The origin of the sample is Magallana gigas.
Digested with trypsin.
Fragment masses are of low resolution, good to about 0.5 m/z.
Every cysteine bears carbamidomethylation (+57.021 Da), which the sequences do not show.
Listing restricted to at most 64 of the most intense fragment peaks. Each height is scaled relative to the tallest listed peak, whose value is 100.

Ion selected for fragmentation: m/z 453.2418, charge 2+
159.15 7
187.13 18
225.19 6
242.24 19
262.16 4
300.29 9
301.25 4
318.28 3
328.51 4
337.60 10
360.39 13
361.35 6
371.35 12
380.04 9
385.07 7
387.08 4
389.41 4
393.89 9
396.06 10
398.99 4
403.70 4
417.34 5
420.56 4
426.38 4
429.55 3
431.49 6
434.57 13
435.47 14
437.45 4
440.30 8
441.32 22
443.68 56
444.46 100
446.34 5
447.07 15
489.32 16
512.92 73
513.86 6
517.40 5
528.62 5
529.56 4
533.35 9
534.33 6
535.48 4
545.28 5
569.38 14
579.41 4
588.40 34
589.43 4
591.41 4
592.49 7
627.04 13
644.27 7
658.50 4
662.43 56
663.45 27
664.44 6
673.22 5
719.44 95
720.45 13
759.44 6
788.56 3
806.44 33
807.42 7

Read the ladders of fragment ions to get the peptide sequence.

Precursor neutral mass is 904.469 Da (m/z 453.2418, charge state 2+).

Starting from water plus a proton (19.018), the y series reads from the C-terminus:
y2 262.16: +243.14 = a gap that may be D + K/Q, or E + N, or G + W, or R + S (this step gives no order)
y4 489.32: +227.16 = a gap that may be A + R, or K/Q + V, or L/I + N (this step gives no order)
y5 588.40: +99.08 = V
y6 719.44: +131.04 = M
y7 806.44: +87.00 = S
Beyond the last y ion, up to the whole peptide (MH+): 99.04 = V

The b series goes from the N-terminus, and its starting value is a proton (1.007):
b 187.13: +186.12 = a gap that may be W, or A + D, or E + G, or S + V (this step gives no order)
b 318.28: +131.15 = M
b 417.34: +99.06 = V
b 545.28: +127.94 = K/Q
b 759.44: +214.16 = a gap that may be D + V, or L/I + T (this step gives no order)
How far from the last b ion to MH+ minus water? 128.03 = K/Q

From b 545.28, y 262.16 and the neutral mass: 99.04 = V
From b 759.44, y 262.16 and the neutral mass: 115.12 = D

The spectrum is assigned to VSMVQVDK, calculated mass 904.469 Da. Note that the steps do not separate K from Q.

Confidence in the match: 99%
Labelled peaks: 159.15 -> a(2); 187.13 -> b(2); 262.16 -> y(2); 300.29 -> b(3)-H2O; 318.28 -> b(3); 360.39 -> y(6)²⁺; 403.70 -> y(7)²⁺; 417.34 -> b(4); 444.46 -> p-H2O²⁺; 489.32 -> y(4); 545.28 -> b(5); 588.40 -> y(5); 589.43 -> y(5) iso1; 719.44 -> y(6); 720.45 -> y(6) iso1; 759.44 -> b(7); 806.44 -> y(7); 807.42 -> y(7) iso1